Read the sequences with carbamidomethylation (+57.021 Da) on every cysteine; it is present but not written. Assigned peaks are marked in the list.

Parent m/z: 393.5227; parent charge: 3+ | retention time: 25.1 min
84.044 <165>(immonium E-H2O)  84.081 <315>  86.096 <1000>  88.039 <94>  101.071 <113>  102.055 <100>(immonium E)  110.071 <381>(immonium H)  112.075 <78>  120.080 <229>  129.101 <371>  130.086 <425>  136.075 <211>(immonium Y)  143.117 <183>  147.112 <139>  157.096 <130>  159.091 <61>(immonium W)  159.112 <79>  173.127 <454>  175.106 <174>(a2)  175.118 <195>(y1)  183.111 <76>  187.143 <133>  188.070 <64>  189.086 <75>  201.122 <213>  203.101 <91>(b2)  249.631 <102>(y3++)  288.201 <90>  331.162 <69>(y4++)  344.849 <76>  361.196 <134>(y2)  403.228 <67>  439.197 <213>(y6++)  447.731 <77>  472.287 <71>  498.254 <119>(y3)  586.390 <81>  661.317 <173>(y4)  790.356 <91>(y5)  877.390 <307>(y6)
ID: TTVSEYHWR [very high, 99%]
PTMs: none | Elemental formula: C53H75N15O16 | Theoretical neutral mass: 1177.5516 Da | Precursor mass error: -4.5 ppm | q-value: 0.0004 | Observed mass: 1177.546 Da

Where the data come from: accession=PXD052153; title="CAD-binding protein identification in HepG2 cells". Sample species: Homo sapiens. Sample conditions: strain: HepG2; material: cell lysate; genotype: stable expression of FLAG-tagged CAD; treatment: pull-down with bait FLAG-CAD; extract: anti-FLAG M2 affinity purification, on-bead tryptic digest. Protease: trypsin. Fragmentation: HCD; instrument: Q Exactive.